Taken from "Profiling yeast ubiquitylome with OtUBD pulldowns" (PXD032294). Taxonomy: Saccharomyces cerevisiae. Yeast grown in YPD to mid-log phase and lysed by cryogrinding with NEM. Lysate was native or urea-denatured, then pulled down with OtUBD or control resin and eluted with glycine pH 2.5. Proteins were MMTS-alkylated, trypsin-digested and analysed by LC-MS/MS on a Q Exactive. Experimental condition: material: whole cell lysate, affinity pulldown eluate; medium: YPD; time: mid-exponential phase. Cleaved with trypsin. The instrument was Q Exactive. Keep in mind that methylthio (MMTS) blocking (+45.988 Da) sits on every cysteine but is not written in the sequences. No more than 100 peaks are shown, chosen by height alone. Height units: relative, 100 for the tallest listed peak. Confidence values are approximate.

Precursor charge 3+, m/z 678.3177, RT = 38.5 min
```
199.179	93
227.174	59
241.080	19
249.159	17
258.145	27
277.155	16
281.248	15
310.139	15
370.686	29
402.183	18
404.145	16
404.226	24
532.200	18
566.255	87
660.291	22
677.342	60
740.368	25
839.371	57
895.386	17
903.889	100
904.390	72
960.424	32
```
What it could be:
* ILEEEEDNEKERDTQR: highly likely, 90%
Elemental formula: C81H133N25O36; Mass error: -1.6 ppm; Share of listed intensity explained: 57%; Backbone bonds with an ion: 4 of 15; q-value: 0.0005; Organism: Saccharomyces cerevisiae; Measured neutral mass: 2031.931 Da
Fragment ions: 404.226 y3, 839.371 y13²⁺, 903.889 y14²⁺, 960.424 y15²⁺, 227.174 b2, 895.386 y14-NH3²⁺, 199.179 a2, 258.145 EK internal, 904.390 y14²⁺+i